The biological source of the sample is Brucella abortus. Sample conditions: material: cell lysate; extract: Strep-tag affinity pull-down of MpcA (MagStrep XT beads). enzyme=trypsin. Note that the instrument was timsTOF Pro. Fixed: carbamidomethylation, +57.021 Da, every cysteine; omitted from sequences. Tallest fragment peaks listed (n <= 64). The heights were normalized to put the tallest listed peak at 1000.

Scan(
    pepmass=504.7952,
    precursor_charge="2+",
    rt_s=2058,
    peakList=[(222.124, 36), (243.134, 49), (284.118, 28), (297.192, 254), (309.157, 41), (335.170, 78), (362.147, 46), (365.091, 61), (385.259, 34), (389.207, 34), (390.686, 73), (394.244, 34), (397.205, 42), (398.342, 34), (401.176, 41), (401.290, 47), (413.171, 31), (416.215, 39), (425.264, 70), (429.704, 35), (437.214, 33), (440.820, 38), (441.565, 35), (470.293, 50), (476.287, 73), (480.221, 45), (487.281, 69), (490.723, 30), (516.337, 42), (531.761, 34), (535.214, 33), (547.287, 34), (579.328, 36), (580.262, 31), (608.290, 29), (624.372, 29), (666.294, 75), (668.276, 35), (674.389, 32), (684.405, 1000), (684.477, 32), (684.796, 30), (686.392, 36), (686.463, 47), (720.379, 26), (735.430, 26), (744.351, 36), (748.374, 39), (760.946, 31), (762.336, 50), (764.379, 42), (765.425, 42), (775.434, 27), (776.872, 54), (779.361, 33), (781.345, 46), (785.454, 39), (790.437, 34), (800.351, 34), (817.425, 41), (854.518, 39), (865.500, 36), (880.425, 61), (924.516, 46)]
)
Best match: GPGLPGEILR
Assignment confidence: high
Mods: none; Elemental formula: C45H77N13O13; Precursor mass error: -0.5 ppm; Matched intensity: 31%; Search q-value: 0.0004; Species: Brucella abortus
Peak annotations:
y(6)	684.405
y(9)++	476.287
y(3)	401.290
internal LPGE	397.205
y(8)	854.518